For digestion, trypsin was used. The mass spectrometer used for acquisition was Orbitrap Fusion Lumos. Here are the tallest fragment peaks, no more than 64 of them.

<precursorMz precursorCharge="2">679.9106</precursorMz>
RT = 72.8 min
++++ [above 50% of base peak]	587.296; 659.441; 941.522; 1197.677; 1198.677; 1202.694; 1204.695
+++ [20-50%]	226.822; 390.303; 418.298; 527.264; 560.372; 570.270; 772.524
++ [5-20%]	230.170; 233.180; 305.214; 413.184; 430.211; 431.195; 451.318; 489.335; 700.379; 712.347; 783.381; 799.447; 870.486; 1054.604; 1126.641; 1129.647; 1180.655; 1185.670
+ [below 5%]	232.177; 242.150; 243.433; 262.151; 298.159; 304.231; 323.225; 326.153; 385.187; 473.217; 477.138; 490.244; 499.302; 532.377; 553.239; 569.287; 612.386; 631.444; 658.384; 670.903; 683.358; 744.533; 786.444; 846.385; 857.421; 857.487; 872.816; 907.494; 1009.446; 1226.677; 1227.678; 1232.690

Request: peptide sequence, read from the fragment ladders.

The precursor at m/z 679.9106 with charge 2+ has a neutral mass of 1357.807 Da.

y ladder (C-terminus first), start = water + proton (19.018):
y2 262.151: +243.133 = a gap that could be R + S
y4 490.244: +228.093 = a gap that could be D + L/I, or E + V, or M + P, or N + N
y5 587.296: +97.052 = P
y6 700.379: +113.083 = L/I
y7 799.447: +99.068 = V
y8 870.486: +71.039 = A
y9 941.522: +71.036 = A
From the end of the y ladder to the whole peptide (MH+): 417.29 = L/I with the terminal +304.21

b series from the N-terminal end, starting value H+ (1.007):
b1 418.298: +417.291 = L/I with the terminal +304.21
b2 489.335: +71.037 = A
b3 560.372: +71.037 = A
b4 659.441: +99.069 = V
b5 772.524: +113.083 = L/I

Combined: (+304.21)-LAAVLP{228.093}{243.133}. These steps give only the mass of each gap. L stands for leucine or isoleucine, which have the same mass.

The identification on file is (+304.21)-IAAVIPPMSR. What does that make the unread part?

PM accounts for the 228.093 gap (calc. 228.093).
SR accounts for the 243.133 gap (calc. 243.133).
The peptide's calculated mass is 1357.808 Da.

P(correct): 0.99
Marked peaks: [(242.150, "internal AAV"), (262.151, "y2"), (305.214, "intact tag"), (326.153, "internal PPM"), (390.303, "a1"), (413.184, "internal PPMS"), (418.298, "b1"), (473.217, "y4-NH3"), (489.335, "b2"), (490.244, "y4"), (532.377, "a3"), (560.372, "b3"), (569.287, "y5-H2O"), (570.270, "y5-NH3"), (587.296, "y5"), (631.444, "a4"), (659.441, "b4"), (670.903, "prec-H2O^2"), (683.358, "y6-NH3"), (700.379, "y6"), (744.533, "a5"), (772.524, "b5"), (799.447, "y7"), (870.486, "y8"), (941.522, "y9")]